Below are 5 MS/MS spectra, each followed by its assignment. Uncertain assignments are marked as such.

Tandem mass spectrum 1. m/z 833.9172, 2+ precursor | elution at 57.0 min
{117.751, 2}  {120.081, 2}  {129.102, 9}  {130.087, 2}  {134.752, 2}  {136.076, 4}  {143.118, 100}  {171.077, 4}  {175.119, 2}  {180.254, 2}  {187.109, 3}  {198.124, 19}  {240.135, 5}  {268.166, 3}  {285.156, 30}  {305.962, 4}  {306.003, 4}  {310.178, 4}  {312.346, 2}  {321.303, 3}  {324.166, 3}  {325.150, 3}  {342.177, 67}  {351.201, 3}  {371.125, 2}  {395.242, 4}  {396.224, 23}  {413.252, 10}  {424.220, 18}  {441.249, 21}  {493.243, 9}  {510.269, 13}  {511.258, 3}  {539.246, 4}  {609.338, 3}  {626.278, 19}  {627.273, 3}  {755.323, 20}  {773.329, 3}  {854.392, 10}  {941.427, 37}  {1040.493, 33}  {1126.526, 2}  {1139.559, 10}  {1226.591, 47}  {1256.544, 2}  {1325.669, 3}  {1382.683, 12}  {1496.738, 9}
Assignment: (+57.02)-INGVSVVSVESDNYK
Probability correct: 80%
Annotated peaks:
310.178 y2 +YK
424.220 y3 +N
539.246 y4 +D
626.278 y5 +S
755.323 y6 +E
854.392 y7 +V
941.427 y8 +S
1040.493 y9 +V
1139.559 y10 +V
1226.591 y11 +S
1325.669 y12 +V
1382.683 y13 +G
1496.738 y14 +N
285.156 b2 +(+57.02)-IN
342.177 b3 +G
441.249 b4 +V
129.102 y1-H2O
130.087 y1-NH3
324.166 b3-H2O
325.150 b3-NH3
510.269 b5-H2O
511.258 b5-NH3
609.338 b6-H2O
143.118 a1
413.252 a4
187.109 internal VS
136.076 imm. Y

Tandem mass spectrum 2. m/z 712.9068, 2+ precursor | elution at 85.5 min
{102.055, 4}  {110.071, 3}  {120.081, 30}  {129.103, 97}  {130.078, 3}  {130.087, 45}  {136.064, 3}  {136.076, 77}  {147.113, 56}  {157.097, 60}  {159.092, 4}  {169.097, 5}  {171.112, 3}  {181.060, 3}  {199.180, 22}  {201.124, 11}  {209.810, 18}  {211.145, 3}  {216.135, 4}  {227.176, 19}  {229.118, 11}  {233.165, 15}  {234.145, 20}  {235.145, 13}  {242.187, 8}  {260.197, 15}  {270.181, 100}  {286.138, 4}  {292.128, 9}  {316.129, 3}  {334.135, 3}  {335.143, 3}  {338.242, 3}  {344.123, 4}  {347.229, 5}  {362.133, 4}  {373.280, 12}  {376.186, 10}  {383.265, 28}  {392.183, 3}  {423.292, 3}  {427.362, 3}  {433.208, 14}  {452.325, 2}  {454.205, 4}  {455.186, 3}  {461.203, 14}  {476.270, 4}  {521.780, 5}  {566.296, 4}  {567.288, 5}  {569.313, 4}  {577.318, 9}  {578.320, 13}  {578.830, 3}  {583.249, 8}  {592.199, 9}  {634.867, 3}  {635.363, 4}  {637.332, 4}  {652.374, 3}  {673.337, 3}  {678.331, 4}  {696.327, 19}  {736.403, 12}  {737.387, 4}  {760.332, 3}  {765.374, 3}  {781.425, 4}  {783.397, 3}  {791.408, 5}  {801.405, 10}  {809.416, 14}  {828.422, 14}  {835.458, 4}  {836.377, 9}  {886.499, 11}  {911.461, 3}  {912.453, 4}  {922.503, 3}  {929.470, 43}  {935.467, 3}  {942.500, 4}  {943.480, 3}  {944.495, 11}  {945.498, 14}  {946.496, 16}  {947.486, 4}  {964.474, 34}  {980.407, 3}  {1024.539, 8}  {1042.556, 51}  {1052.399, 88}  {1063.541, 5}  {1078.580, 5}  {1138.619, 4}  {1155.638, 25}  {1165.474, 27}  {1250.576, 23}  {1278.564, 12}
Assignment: (+43.01)-LLILTNHTEISK
Probability correct: 85%
Mods: carbamylation on the N-terminus
Monoisotopic mass: 1423.8035 Da
Bond coverage: 10 of 11
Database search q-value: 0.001
Species: Clostridioides difficile
Annotated peaks:
147.113 y1 +K
234.145 y2 +S
347.229 y3 +I
476.270 y4 +E
577.318 y5 +T
828.422 y7 +NH
929.470 y8 +T
1042.556 y9 +L
521.780 y9(2+)
1155.638 y10 +I
578.320 y10(2+)
634.867 y11(2+) +L
157.097 b1 +(+43.01)-L
270.181 b2 +L
383.265 b3 +I
130.087 y1-NH3
216.135 y2-H2O
911.461 y8-H2O
1024.539 y9-H2O
1138.619 y10-NH3
569.313 y10-H2O(2+)
129.103 a1
242.187 a2
199.180 internal LI-CO
201.124 internal IS
227.176 internal LI
454.205 internal TNHT
102.055 imm. E
110.071 imm. H
635.363 y11(2+) isotope

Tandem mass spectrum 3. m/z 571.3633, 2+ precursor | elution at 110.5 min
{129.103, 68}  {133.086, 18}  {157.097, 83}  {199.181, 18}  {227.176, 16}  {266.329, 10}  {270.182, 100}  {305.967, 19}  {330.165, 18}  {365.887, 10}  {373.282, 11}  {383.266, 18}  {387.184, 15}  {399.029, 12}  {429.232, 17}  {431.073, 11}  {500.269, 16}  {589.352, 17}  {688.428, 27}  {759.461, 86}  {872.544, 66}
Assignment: (+43.01)-LILAVTDIIK
Probability correct: 90%
Mods: carbamylation on the N-terminus
Monoisotopic mass: 1140.7118 Da
Bond coverage: 6 of 9
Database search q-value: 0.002
Species: Clostridioides difficile
Annotated peaks:
373.282 y3 +IIK
589.352 y5 +TD
688.428 y6 +V
759.461 y7 +A
872.544 y8 +L
157.097 b1 +(+43.01)-L
270.182 b2 +I
383.266 b3 +L
129.103 a1
199.181 internal IL-CO
227.176 internal IL
330.165 internal TDI
429.232 internal VTDI

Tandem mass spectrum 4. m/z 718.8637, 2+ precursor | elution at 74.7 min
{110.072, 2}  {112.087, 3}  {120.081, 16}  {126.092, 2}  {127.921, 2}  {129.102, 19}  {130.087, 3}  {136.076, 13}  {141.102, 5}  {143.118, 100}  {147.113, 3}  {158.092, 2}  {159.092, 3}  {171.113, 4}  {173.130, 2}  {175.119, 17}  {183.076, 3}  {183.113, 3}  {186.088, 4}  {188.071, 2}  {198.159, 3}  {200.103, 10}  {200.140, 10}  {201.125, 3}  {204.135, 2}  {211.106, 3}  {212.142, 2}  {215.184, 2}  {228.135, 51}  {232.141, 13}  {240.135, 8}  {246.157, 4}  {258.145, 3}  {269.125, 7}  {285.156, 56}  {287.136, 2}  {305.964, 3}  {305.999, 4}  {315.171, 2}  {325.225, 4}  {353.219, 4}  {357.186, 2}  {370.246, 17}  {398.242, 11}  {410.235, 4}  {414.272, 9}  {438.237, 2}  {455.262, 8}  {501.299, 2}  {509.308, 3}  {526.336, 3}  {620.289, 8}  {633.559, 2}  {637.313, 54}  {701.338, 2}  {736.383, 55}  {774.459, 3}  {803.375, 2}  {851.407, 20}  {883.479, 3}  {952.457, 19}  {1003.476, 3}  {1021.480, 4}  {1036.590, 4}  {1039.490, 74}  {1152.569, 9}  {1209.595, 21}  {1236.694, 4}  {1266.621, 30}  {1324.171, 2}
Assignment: (+57.02)-LGGISTDVPMSFR
Probability correct: 85%
Mods: carbamidomethylation on the N-terminus
Monoisotopic mass: 1435.7129 Da
Bond coverage: 9 of 12
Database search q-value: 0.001
Species: Clostridioides difficile
Annotated peaks:
175.119 y1 +R
637.313 y5
736.383 y6 +V
851.407 y7 +D
952.457 y8 +T
1039.490 y9 +S
1152.569 y10 +I
1209.595 y11 +G
1266.621 y12 +G
171.113 b1 +(+57.02)-L
228.135 b2 +G
285.156 b3 +G
398.242 b4 +I
158.092 y1-NH3
620.289 y5-NH3
1021.480 y9-H2O
143.118 a1
200.140 a2
370.246 a4
173.130 internal IS-CO
183.113 internal IS-H2O
201.125 internal IS
240.135 internal GIS-H2O
258.145 internal GIS
112.087 imm. R-NH3
120.081 imm. F

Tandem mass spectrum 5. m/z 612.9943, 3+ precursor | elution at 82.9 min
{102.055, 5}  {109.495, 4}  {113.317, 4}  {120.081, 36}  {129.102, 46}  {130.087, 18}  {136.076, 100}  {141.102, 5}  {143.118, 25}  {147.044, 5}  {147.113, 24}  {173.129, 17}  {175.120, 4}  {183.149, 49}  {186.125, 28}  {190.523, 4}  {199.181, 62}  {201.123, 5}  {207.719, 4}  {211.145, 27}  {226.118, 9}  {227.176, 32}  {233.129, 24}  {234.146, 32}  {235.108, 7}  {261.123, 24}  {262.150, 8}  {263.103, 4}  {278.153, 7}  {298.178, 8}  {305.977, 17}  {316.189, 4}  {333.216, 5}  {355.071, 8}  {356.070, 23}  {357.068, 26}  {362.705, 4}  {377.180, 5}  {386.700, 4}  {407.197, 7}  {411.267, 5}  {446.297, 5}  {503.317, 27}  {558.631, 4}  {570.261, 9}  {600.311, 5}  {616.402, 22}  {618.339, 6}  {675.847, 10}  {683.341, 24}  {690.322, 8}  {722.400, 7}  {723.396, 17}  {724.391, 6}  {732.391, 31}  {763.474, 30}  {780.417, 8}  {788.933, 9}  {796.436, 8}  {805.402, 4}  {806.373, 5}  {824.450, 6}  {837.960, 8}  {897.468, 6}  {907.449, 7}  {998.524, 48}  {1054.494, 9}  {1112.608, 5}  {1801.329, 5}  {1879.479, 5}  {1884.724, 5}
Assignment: YPILDDDNKFLGLVSK
Probability correct: 99%
Mods: none
Monoisotopic mass: 1835.9669 Da
Bond coverage: 11 of 15
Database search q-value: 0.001
Species: Clostridioides difficile
Peptide ends: one end was not made by the enzyme
Annotated peaks:
147.113 y1 +K
234.146 y2 +S
333.216 y3 +V
446.297 y4 +L
503.317 y5 +G
616.402 y6 +L
763.474 y7 +F
618.339 y11(2+)
675.847 y12(2+) +D
732.391 y13(2+) +L
788.933 y14(2+) +I
261.123 b2 +YP
129.102 y1-H2O
130.087 y1-NH3
316.189 y3-NH3
780.417 y14-NH3(2+)
233.129 a2
120.081 imm. F
136.076 imm. Y

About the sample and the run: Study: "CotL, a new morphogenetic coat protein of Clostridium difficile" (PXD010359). The sample comes from Clostridioides difficile 630. The digest was prepared with trypsin. Fragmentation: HCD; instrument: Q Exactive HF.